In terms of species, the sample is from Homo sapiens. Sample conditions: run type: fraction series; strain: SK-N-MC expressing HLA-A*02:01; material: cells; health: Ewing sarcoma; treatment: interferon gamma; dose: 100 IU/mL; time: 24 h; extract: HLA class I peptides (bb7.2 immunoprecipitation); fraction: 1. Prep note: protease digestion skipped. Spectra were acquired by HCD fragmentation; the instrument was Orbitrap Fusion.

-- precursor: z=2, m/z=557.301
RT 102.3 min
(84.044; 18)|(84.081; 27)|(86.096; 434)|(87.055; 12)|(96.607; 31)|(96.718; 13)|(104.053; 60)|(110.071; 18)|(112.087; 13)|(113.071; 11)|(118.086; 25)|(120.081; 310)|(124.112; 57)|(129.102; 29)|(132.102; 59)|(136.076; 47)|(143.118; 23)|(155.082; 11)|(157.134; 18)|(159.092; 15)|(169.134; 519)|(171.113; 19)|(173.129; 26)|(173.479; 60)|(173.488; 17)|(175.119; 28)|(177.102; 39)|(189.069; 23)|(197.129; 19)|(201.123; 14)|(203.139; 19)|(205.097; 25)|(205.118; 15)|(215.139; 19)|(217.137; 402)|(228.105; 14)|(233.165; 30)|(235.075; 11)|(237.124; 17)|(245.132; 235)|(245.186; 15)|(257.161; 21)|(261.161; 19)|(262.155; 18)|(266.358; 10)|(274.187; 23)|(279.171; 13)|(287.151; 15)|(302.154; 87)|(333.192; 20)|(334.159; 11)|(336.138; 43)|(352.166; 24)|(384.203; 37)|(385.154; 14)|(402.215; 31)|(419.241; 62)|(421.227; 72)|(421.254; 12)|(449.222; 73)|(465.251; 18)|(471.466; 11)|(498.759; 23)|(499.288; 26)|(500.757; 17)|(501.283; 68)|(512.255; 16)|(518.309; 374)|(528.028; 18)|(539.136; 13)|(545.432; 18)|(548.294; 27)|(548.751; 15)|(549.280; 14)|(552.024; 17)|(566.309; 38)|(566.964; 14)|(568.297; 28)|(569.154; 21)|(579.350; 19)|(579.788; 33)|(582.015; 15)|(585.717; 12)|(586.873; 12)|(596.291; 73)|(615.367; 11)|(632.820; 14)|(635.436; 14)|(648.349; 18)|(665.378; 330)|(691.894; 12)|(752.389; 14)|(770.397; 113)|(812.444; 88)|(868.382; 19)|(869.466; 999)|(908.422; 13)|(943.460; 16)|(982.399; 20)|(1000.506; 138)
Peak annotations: 86.096 [L/I immonium], 104.053 [M immonium], 112.087 [R-NH3 immonium], 118.086 [y1], 120.081 [F immonium], 177.102 [internal GF-CO], 189.069 [internal MG], 205.097 [internal GF], 217.137 [a2], 245.132 [b2], 257.161 [y2-NH3], 274.187 [y2], 302.154 [b3], 333.192 [y5++], 336.138 [internal MGF], 352.166 [internal GFF], 421.227 [a4], 421.254 [y3], 449.222 [b4], 498.759 [b8++], 500.757 [y8++], 501.283 [y4-NH3], 518.309 [y4], 548.294 [precursor-H2O++], 568.297 [a5], 596.291 [b5], 648.349 [y5-NH3], 665.378 [y5], 812.444 [y6], 869.466 [y7], 1000.506 [y8]
Possible peptides:
* LMGFFPFRV 99%
Modifications: none
Chemical formula: C56H80N12O10S
Theoretical neutral mass: 1112.5841 Da
Protein's organism: Homo sapiens
Order taken from the database: none